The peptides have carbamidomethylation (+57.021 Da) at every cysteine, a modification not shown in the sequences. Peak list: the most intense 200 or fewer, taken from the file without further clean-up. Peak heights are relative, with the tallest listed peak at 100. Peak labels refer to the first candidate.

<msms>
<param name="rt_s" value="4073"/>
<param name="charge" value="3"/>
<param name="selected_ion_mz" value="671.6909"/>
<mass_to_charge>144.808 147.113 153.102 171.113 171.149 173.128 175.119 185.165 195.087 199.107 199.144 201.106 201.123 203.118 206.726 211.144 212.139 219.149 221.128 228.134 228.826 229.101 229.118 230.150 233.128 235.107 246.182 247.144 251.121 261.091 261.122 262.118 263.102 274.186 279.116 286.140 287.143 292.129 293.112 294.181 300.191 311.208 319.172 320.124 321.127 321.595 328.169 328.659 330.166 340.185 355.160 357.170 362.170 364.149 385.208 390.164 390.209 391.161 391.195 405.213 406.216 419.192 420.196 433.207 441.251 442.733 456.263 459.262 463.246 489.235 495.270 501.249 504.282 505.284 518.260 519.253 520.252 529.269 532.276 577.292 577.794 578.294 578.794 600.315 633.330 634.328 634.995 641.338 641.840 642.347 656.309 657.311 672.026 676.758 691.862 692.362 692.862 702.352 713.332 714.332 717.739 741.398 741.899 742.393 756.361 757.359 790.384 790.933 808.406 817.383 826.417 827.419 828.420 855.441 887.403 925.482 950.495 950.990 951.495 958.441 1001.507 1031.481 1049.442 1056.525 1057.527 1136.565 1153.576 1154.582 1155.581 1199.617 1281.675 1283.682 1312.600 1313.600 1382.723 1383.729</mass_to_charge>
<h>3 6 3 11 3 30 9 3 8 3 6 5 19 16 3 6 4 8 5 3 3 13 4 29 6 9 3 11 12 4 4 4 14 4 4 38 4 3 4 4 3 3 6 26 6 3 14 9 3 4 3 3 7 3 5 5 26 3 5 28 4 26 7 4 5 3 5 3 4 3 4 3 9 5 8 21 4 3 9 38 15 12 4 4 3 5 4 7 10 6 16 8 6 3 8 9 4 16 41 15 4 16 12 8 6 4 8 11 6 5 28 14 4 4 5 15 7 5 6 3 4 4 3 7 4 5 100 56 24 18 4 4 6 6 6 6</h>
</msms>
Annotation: 175.119 is y1, 319.172 is y3, 390.209 is y4, 519.253 is y5, 656.309 is y6, 328.659 is y6^2+, 713.332 is y7, 357.170 is y7^2+, 826.417 is y8, 925.482 is y9, 463.246 is y9^2+, 1056.525 is y10, 1153.576 is y11, 577.292 is y11^2+, 1281.675 is y12, 641.338 is y12^2+, 1382.723 is y13, 691.862 is y13^2+, 741.398 is y14^2+, 790.933 is y15^2+, 950.495 is y18^2+, 171.113 is b2, 286.140 is b3, 433.207 is b4, 532.276 is b5, 251.121 is y5-H2O^2+, 808.406 is y8-H2O, 153.102 is b2-H2O, 405.213 is a4, 504.282 is a5, 171.149 is int(VV-CO), 173.128 is int(VT-CO), 195.087 is int(GH), 199.144 is int(VV), 201.106 is int(PM-CO), 201.123 is int(VT), 212.139 is int(TK-H2O), 219.149 is int(FV-CO), 229.101 is int(PM), 230.150 is int(TK), 235.107 is int(DF-CO), 247.144 is int(FV), 263.102 is int(DF), 300.191 is int(VVT), 320.124 is int(GDF), 328.169 is int(PMV), 362.170 is int(DFV), 419.192 is int(GDFV), 441.251 is int(PMVL), 456.263 is int(KPMV), 287.143 is b3 iso1, 321.127 is int(GDF) iso1, 406.216 is a4 iso1, 420.196 is int(GDFV) iso1, 505.284 is a5 iso1, 520.252 is y5 iso1, 577.794 is y11^2+ iso1, 578.294 is y11^2+ iso2, 578.794 is y11^2+ iso3, 641.840 is y12^2+ iso1, 642.347 is y12^2+ iso2, 657.311 is y6 iso1, 692.362 is y13^2+ iso1, 692.862 is y13^2+ iso2, 714.332 is y7 iso1, 741.899 is y14^2+ iso1, 827.419 is y8 iso1, 828.420 is y8 iso2, 950.990 is y18^2+ iso1, 951.495 is y18^2+ iso2, 1057.527 is y10 iso1, 1154.582 is y11 iso1, 1155.581 is y11 iso2, 1383.729 is y13 iso1
Match: IGDFVVTKPMVLGHEASGR, probability 99%
Chemical formula: C89H145N25O26S | Calculated monoisotopic mass: 2012.0513 Da | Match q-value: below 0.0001 | Protein match: Sorbitol dehydrogenase (sord, A0A8P4KBR3) | Location: 57-75 | Observed mass: 2012.051 Da
Likely co-fragmented peptide: LPYEVTPEQAMSHEEVR, 3+, precursor 672.32. Ions: 211.144 is b2, 274.186 is y2, 756.361 is y6, 887.403 is y7, 958.441 is y8, 1312.600 is y11

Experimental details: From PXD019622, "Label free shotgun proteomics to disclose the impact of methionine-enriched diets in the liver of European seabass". The sample was sourced from Dicentrarchus labrax. The sample: material: liver; time: 85 days of feeding. The protein sample was treated with trypsin for digestion. Mass spectrometer used: Q Exactive.